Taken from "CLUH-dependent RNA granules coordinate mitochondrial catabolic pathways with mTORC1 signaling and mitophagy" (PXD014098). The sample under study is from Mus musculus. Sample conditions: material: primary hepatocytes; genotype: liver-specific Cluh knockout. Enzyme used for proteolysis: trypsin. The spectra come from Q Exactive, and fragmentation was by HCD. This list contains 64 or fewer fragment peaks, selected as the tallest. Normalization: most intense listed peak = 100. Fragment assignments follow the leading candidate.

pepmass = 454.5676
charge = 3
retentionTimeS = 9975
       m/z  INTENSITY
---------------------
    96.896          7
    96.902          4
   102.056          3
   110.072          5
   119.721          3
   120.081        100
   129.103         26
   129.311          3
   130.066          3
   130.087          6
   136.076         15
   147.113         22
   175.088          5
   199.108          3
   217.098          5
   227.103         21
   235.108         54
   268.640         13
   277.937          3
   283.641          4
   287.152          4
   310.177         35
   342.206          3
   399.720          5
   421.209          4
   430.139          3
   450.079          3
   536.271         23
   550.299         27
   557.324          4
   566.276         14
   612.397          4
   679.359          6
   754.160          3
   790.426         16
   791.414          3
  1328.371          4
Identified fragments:
y(1) +K 147.113
y(2) +Y 310.177
y(4) +PE 536.271
y(4)^2 268.640
y(8)^2 550.299
b(4) 566.276
b(4)^2 283.641
b(5) +L 679.359
y(1)-18 129.103
y(1)-17 130.087
y(3)-18 421.209
a(2) 235.108
internal PE-28 199.108
internal PE 227.103
E immonium 102.056
F immonium 120.081
Y immonium 136.076
Assignment: DFFRLFPEYK
Confidence in the match: confident, 99%
Runners-up: none
Chemical formula: C68H92N14O16
Monoisotopic mass: 1360.6816 Da
Mass error: -0.4 ppm
Share of listed intensity explained: 81%
Bond coverage: 6 of 9
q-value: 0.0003
Protein: Lysosomal protective protein (Ctsa, P16675)
Residues: 154-163
Taxon: Mus musculus
Neutral mass: 1360.681 Da
Residues the ladder does not order: D1-F2, F3-R4, P7-E8